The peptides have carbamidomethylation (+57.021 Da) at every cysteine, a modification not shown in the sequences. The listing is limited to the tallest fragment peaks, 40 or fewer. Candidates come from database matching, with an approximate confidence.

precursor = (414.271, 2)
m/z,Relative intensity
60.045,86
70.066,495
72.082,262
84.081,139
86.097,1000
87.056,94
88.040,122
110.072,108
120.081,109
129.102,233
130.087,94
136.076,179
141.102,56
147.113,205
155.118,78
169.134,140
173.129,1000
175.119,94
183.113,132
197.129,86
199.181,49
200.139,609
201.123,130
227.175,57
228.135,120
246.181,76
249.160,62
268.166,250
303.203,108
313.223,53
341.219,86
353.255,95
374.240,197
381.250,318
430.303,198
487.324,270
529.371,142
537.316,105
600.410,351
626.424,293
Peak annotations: 72.082 [immonium V]; 84.081 [immonium K-NH3]; 86.097 [immonium L/I]; 87.056 [a1+]; 129.102 [y1-H2O+]; 130.087 [y1-NH3+]; 147.113 [y1+]; 199.181 [internal II-CO]; 200.139 [a2+]; 227.175 [internal II]; 228.135 [b2+]; 246.181 [y2+]; 303.203 [y3+]; 313.223 [a3+]; 341.219 [b3+]; 374.240 [y4+]; 487.324 [y5+]; 600.410 [y6+]
Likeliest peptide: NIILAGVK - high
Modifications: none | Elemental formula: C38H70N10O10 | Intensity explained: 48% | Bond coverage: 6 of 7 | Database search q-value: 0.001 | Protein: E1 ubiquitin-activating enzyme (A0A3Q0KRK3) | Protein positions: 84-91 | Organism: Schistosoma mansoni

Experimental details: Sample organism: Schistosoma mansoni. The sample: material: esophageal fragment; time: adult, 45 days after mouse infection. The protein sample was treated with trypsin for digestion.